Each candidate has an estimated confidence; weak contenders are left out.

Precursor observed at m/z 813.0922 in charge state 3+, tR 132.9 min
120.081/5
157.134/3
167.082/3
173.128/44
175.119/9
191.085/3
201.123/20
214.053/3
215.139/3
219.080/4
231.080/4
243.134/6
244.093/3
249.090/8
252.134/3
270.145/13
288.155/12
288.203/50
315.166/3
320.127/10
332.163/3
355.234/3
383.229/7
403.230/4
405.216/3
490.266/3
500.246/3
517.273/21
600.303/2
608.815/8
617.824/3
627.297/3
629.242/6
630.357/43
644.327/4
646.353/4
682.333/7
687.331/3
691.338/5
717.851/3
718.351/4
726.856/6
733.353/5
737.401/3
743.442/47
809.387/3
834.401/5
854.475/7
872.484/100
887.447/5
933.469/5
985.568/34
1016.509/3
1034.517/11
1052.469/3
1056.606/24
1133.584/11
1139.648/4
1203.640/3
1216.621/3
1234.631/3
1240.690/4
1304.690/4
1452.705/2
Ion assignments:
y1 175.119
y2 288.203
y3 403.230
y4 517.273
y5 630.357
y6 743.442
y7 872.484
y8 985.568
y9 1056.606
y10 1203.640
y11 1304.690
b2 201.123
b3 288.155
b6 644.327
b8 887.447
b9 1034.517
b10 1133.584
b11 1234.631
b11(2+) 617.824
b12(2+) 691.338
b13 1452.705
b13(2+) 726.856
y4-NH3 500.246
y7-H2O 854.475
y10-CH4SO 1139.648
y11-CH4SO 1240.690
b3-H2O 270.145
b4-H2O 383.229
b6-NH3 627.297
b9-H2O 1016.509
b11-H2O 1216.621
b11-H2O(2+) 608.815
b12-H2O(2+) 682.333
b13-H2O(2+) 717.851
a2 173.128
int M[Oxidation]A-CO 191.085
int IE-CO 215.139
int M[Oxidation]A 219.080
int TM[Oxidation]-H2O 231.080
int IE 243.134
int NE 244.093
int TM[Oxidation] 249.090
int SIN 315.166
int TM[Oxidation]A 320.127
int M[Oxidation]AI 332.163
int KDFV 490.266
immonium F 120.081
b13-H2O(2+)+i 718.351
Ranked matches:
  SLSINEKDFVTM[Oxidation]AIEIINDIR	0.99
PTMs: oxidation on M12
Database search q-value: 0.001
Source protein: Condensin complex subunit 3 (YCG1, Q06680)
Position in protein: 470-490

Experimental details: The sample was prepared from Saccharomyces cerevisiae. Conditions of this sample: material: recombinant Sgo1 (350-590) with Ycg1 (6-932, delta 499-555)-Brn1 (384-529); treatment: BS3 crosslinking; extract: gel band, trypsin digest. The digestion used trypsin. Note that the instrument was Orbitrap Fusion Lumos.